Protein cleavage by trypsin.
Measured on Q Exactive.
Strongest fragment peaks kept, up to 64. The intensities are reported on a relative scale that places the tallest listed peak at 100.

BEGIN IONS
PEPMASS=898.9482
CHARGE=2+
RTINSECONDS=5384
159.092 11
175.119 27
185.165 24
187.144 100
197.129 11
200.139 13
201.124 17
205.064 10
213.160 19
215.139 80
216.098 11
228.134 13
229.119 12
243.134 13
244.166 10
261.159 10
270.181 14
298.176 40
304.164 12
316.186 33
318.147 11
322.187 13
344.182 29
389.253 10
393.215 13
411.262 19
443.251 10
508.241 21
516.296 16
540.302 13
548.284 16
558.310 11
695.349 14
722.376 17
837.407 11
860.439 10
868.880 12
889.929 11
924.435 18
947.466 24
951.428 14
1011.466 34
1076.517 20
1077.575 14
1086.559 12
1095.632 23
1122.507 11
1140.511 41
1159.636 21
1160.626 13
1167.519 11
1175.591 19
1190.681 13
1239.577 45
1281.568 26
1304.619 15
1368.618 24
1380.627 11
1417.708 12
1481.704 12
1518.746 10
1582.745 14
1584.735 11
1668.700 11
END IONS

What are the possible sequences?
TITLEVESSDTIDM(ox)VK [confident]

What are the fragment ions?
187.14 = a2; 215.14 = b2; 1239.58 = y11; 1140.51 = y10; 298.18 = b3-H2O; 1011.47 = y9; 316.19 = b3; 344.18 = internal TLE; 1368.62 = y12; 947.47 = y9-CH4SO; 508.24 = y4; 1076.52 = y10-CH4SO; 411.26 = b4-H2O; 924.44 = y8; 201.12 = internal EV-CO; 722.38 = y6; 1304.62 = y12-CH4SO; 1582.75 = y14; 540.30 = b5-H2O; 393.22 = y3; 243.13 = internal LE; 229.12 = internal EV; 1481.70 = y13; 1417.71 = y13-CH4SO; 837.41 = y7; 197.13 = b2-H2O; 1122.51 = y10-H2O; 558.31 = b5; 443.25 = internal TLEV; 1518.75 = y14-CH4SO; 860.44 = y8-CH4SO

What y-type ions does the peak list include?
y3, y4, y6, y7, y8, y9, y10, y11, y12, y13 and y14.